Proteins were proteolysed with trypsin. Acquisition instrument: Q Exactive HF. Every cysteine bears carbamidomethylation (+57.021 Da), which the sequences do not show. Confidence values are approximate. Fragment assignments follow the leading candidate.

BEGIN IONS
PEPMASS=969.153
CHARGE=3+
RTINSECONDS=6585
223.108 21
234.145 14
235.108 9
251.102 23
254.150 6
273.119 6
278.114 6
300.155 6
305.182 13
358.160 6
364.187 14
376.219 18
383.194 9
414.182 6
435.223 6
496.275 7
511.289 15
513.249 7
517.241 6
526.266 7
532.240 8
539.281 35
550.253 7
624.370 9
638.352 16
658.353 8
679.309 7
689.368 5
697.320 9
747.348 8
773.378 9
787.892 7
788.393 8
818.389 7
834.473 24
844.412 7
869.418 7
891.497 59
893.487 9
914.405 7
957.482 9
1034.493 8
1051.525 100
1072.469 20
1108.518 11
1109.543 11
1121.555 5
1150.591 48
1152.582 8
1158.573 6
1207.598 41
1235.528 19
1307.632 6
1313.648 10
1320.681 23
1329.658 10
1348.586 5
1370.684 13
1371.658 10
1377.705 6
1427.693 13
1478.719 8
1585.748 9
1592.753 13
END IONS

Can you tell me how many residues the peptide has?
28 residues long.

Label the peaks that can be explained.
223.11 [a2] | 234.15 [y2] | 235.11 [YA internal] | 251.10 [b2] | 254.15 [GPV internal] | 273.12 [GTGG internal] | 278.11 [GGY internal] | 300.16 [LAD internal] | 305.18 [y3] | 364.19 [b3] | 376.22 [y4] | 383.19 [PDAV internal] | 414.18 [VCGP internal] | 435.22 [b4] | 496.28 [PDAVI internal] | 526.27 [y10 2+] | 532.24 [b5-H2O] | 539.28 [y5] | 550.25 [b5] | 638.35 [y6] | 679.31 [b6-H2O] | 697.32 [b6] | 787.89 [b16-H2O 2+] | 788.39 [b16-NH3 2+] | 834.47 [y8] | 869.42 [b17-H2O 2+] | 891.50 [y9] | 1034.49 [y10-NH3] | 1051.53 [y10] | 1150.59 [y11] | 1207.60 [b11] | 1313.65 [y12] | 1320.68 [b12] | 1370.68 [y13] | 1371.66 [b27-NH3 2+] | 1377.71 [b13] | 1427.69 [y14]

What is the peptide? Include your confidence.
SYLADFKPDAVIGTGGYVCGPVVYAASK (very high)

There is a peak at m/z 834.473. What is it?
The identity of the m/z 834.473 peak is y8: the last 8 residues (PVVYAASK), charge 1+.

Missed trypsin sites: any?
None.

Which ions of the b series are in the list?
b2, b3, b4, b5, b6, b11, b12 and b13.

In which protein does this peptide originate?
UDP-N-acetylglucosamine--N-acetylmuramyl-(pentapeptide) pyrophosphoryl-undecaprenol N-acetylglucosamine transferase (murG, A0ABM5LW61), residues 86 to 113.